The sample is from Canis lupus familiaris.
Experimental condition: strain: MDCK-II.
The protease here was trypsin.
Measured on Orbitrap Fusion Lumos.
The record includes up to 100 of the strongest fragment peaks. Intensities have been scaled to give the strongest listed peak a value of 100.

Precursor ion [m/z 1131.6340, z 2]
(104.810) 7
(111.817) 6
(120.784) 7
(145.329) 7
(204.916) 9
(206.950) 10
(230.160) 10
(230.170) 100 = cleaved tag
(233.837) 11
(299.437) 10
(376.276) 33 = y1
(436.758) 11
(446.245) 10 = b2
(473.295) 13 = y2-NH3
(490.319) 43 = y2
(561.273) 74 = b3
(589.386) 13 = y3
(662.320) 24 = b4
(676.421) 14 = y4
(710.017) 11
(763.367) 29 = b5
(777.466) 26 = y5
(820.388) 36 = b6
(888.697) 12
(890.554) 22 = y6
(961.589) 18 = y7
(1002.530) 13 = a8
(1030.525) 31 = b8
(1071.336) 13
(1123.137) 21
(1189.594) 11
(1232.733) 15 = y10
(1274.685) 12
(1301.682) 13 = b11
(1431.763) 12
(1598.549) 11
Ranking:
1. (tmt)-SEDTTGPITGLALTSVNK(tmt) (0.99)
Modified residues: a TMT 6/10/11-plex tag on the N-terminus and a TMT 6/10/11-plex tag on K18 | Molecular formula: C92[13C]8H170N22[15N]2O34 | Theoretical neutral mass: 2261.2520 Da | Explained intensity: 74% | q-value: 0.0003 | Species: Canis lupus | Measured neutral mass: 2261.253 Da | Order taken from the database: S1-E2, P7-I8, T9-L11